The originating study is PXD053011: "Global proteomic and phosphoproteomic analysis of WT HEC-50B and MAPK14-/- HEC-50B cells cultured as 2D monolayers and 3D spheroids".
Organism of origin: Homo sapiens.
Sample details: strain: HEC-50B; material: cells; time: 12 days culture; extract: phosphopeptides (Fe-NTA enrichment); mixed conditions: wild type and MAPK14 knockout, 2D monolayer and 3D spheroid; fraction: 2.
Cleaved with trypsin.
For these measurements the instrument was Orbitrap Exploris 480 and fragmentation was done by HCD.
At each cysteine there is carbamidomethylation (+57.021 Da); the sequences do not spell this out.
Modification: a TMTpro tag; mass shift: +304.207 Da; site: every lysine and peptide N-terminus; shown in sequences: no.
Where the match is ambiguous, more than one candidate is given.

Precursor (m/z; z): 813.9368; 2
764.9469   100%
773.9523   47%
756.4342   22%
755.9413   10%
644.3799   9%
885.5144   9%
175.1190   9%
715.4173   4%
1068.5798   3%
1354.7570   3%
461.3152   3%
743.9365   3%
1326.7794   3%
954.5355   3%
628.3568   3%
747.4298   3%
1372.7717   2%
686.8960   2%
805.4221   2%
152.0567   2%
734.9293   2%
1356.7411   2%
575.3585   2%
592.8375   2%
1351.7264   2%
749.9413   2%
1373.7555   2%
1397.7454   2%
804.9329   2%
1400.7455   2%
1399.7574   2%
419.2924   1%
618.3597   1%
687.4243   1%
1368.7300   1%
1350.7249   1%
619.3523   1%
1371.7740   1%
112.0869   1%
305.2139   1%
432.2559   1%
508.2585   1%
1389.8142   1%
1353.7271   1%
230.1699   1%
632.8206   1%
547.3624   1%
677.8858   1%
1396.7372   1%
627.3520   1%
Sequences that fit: {"RNS[Phospho]APVSVSAVR": "99%"}
Modified residues: phosphorylation on S3
Formula: C59[13C]7H117N20[15N]2O23P
Theoretical neutral mass: 1625.8575 Da
Precursor error: +0.9 ppm
Explained intensity: 56%
Observed mass: 1625.859 Da
Stretches of unproven order: A4-V6, S7-V8, S9-V11
Peak identities:
- 175.1190: y1
- 432.2559: y4
- 618.3597: y6
- 885.5144: y9
- 461.3152: b1
- 575.3585: b2
- 954.5355: y10-H3PO4
- 1068.5798: y11-H3PO4
- 644.3799: b3-H3PO4
- 715.4173: b4-H3PO4
- 592.8375: b9-H3PO4²⁺
- 632.8206: b9-H2O²⁺
- 628.3568: b10-H3PO4²⁺
- 677.8858: b11-H3PO4²⁺
- 547.3624: a2
- 764.9469: prec-H3PO4²⁺
- 804.9329: prec-H2O²⁺
- 805.4221: prec-NH3²⁺
- 112.0869: imm(R-NH3)
- 305.2139: tag ion